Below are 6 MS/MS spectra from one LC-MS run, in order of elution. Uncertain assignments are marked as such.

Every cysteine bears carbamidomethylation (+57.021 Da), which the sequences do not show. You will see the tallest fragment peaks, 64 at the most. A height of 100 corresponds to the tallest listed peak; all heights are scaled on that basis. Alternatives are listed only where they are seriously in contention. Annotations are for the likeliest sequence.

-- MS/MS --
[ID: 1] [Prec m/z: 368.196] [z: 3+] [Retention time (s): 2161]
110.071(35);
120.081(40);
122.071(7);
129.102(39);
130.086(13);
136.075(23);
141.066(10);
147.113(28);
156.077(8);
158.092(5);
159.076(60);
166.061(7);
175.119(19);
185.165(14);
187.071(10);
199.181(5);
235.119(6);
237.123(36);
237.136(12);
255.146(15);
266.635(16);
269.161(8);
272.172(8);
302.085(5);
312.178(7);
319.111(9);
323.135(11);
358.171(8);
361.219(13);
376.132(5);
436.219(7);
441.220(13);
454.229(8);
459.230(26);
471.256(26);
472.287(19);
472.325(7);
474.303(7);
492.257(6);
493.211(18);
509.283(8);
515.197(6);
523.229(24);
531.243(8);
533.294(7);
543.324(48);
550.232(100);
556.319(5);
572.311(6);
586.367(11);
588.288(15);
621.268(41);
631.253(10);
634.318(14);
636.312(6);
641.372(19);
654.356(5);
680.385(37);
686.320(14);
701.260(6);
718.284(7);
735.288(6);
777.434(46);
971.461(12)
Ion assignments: imm. H 110.071, y1-NH3 158.092, y1 175.119, y2-NH3 255.146, y2 272.172, y4 472.287, y5 543.324, y6 680.385, y7 777.434
Rank 1: PNNPHASIPR
How sure: 99%
Elemental formula: C47H75N17O14
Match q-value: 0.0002
Residues whose order the peaks leave open: P1-N3, S7-I8

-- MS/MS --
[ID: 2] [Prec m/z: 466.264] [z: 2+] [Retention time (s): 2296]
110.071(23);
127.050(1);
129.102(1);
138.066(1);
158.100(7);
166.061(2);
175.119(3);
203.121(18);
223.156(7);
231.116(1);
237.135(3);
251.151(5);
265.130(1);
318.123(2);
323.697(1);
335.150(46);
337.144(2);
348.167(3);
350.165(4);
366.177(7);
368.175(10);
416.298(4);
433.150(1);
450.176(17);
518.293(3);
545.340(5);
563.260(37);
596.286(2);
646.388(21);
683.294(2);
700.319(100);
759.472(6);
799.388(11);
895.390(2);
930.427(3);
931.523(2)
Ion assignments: y1-H2O 129.102, y5^2+ 323.697, y3 416.298, y4 545.340, y5 646.388, y6 759.472, p 931.523
Rank 1: GDITELRK
How sure: 85%
Elemental formula: C39H70N12O14
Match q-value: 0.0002
Residues whose order the peaks leave open: G1-D2, L6-K8

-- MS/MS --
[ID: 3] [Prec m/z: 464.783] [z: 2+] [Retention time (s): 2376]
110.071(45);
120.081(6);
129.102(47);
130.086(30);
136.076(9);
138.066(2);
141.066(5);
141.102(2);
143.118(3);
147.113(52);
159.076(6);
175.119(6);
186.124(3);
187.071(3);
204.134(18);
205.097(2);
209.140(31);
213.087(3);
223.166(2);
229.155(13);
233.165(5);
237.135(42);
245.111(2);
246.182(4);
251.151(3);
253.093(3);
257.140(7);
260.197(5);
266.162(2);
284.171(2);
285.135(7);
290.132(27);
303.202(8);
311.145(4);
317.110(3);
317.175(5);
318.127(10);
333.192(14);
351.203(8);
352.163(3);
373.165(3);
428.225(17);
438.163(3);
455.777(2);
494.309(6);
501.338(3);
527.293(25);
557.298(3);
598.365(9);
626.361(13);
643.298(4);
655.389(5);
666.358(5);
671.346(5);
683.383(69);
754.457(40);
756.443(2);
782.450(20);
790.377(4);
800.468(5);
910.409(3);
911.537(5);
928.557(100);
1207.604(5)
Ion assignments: y1-H2O 129.102, y1-NH3 130.086, y1 147.113, y2-NH3 229.155, y2 246.182, y3 303.202, b7-H2O^2+ 333.192, b4 428.225, p-H2O^2+ 455.777, y5 501.338, b5 527.293, a6 598.365, b6 626.361, a7 655.389, b7-NH3 666.358, b7 683.383, a8 754.457, b8 782.450, p 928.557
Rank 1: RVGDVVGVK
How sure: 99%
Elemental formula: C40H73N13O12
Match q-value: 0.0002
Residues whose order the peaks leave open: R1-D4

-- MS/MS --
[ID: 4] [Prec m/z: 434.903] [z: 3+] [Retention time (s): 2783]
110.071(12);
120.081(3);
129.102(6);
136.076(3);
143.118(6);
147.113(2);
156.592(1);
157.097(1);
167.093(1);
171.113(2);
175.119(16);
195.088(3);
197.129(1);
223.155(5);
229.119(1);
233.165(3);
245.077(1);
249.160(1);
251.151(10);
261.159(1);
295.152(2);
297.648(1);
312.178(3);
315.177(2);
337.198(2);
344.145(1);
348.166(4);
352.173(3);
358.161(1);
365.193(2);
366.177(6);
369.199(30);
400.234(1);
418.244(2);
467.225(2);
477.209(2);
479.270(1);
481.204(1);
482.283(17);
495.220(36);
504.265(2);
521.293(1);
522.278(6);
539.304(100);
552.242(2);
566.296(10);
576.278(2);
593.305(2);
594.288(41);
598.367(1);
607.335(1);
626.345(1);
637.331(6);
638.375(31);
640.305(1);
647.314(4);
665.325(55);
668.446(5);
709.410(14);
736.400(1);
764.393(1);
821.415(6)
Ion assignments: imm. H 110.071, int VG-CO 129.102, int VA-CO 143.118, y2^2+ 156.592, int VG 157.097, int GH-CO 167.093, int VA 171.113, y1 175.119, int GH 195.088, a2 223.155, int LD 229.119, int DE 245.077, b2 251.151, y2-NH3 295.152, b5^2+ 297.648, y2 312.178, int DEV 344.145, b3-H2O 348.166, y3-NH3 352.173, int LDE 358.161, int GLGH 365.193, b3 366.177, y3 369.199, a4 467.225, b4-H2O 477.209, y4 482.283, b4 495.220, y5-NH3 522.278, y5 539.304, a5 566.296, b5-H2O 576.278, b5 594.288, a6 637.331, y6 638.375, b6-H2O 647.314, b6 665.325, y7 709.410, a7 736.400, b7 764.393, b8 821.415
Rank 1: HLDEVAVGLGHR
How sure: 99%
Elemental formula: C56H91N19O17
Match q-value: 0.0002
Residues whose order the peaks leave open: H1-L2

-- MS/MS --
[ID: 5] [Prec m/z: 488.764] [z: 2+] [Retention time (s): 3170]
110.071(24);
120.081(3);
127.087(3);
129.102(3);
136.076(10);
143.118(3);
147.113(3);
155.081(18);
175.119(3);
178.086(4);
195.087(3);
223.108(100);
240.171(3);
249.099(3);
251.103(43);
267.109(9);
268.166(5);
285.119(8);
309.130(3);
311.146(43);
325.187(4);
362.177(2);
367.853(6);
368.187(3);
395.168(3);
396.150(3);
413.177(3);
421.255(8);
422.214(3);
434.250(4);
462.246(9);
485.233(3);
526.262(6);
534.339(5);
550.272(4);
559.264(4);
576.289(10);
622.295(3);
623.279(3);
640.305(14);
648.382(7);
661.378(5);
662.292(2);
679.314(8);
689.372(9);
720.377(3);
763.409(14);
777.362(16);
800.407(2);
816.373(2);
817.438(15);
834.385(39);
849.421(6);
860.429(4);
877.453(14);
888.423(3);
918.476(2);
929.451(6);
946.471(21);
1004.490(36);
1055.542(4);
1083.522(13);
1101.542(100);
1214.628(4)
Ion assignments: imm. F 120.081, y1 175.119, y3 421.255, y4 534.339, y5 648.382, y6 763.409, y7-NH3 860.429, y7 877.453
Rank 1: VNDNIFVR
How sure: 90%
Elemental formula: C43H69N13O13
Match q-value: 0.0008
Residues whose order the peaks leave open: F6-V7

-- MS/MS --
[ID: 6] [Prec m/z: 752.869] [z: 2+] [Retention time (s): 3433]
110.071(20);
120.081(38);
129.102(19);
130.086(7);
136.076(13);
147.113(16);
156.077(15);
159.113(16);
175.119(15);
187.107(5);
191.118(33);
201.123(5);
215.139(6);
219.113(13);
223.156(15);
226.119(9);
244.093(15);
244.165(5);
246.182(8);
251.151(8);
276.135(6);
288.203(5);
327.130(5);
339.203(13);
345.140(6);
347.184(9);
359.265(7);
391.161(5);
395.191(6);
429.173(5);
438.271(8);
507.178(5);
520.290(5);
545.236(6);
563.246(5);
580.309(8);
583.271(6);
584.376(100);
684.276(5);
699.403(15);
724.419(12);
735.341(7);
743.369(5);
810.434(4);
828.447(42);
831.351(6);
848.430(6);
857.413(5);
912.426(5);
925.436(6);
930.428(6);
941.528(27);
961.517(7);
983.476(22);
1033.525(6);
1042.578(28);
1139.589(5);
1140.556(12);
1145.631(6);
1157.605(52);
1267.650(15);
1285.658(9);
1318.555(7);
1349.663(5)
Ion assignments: imm. H 110.071, imm. Y 136.076, y1 156.077, a2 223.156, b2 251.151, b3-H2O 347.184, y5 580.309, y6 743.369, y7 857.413, b7 925.436, y9 1140.556, b11 1349.663
Rank 1: HINPWNYPVEVH
How sure: 80%

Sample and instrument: Protein cleavage by trypsin. Instrument for these spectra: Orbitrap Exploris 480.